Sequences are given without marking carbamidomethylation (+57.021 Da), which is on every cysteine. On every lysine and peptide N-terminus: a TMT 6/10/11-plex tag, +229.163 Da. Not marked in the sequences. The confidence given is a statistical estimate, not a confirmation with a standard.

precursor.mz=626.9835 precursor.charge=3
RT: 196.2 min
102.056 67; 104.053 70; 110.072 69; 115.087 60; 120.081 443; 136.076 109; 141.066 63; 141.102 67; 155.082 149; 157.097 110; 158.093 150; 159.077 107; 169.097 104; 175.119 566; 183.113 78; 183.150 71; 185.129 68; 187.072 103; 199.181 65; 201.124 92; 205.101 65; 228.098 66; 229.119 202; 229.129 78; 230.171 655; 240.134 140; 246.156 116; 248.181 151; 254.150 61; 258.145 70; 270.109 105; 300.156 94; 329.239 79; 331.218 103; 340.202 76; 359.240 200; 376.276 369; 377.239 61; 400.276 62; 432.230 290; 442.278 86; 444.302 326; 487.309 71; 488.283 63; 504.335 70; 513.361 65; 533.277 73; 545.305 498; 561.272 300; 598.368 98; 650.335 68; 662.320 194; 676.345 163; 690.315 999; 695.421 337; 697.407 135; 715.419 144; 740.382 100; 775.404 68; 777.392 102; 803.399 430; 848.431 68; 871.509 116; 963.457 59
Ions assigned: 690.315 -> b4, 230.171 -> tag ion, 175.119 -> y1, 545.305 -> y5, 803.399 -> b5, 561.272 -> b3, 432.230 -> b2, 229.119 -> internal ID, 359.240 -> y3, 662.320 -> a4, 676.345 -> y6, 158.093 -> y1-NH3, 246.156 -> y2, 159.077 -> internal DA-CO, 187.072 -> internal DA, 777.392 -> y7, 300.156 -> internal IDA, 201.124 -> internal ID-CO, 229.129 -> y2-NH3, 533.277 -> a3, 104.053 -> imm(M), 185.129 -> internal LA, 775.404 -> a5, 848.431 -> y8, 102.056 -> imm(E), 488.283 -> y4, 963.457 -> y9
Best hit: SDEEIIDATMGELAR - near certain
Calculated monoisotopic mass: 1877.9243 Da; Error: +2.3 ppm; Matched intensity: 57%; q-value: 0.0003; Organism: Emiliania huxleyi; Measured neutral mass: 1877.929 Da
Probably co-isolated: TLPSSVGVTLPGVGPLR/3 at m/z 627.05, with 442.278 -> y4, 444.302 -> b2, 598.368 -> y6, 695.421 -> y7, 715.419 -> b5, 871.509 -> b7

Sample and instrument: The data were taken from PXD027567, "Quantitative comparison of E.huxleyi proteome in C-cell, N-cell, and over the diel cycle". The sample material stems from Emiliania huxleyi. The digestion used trypsin. Instrument: Q Exactive HF, HCD.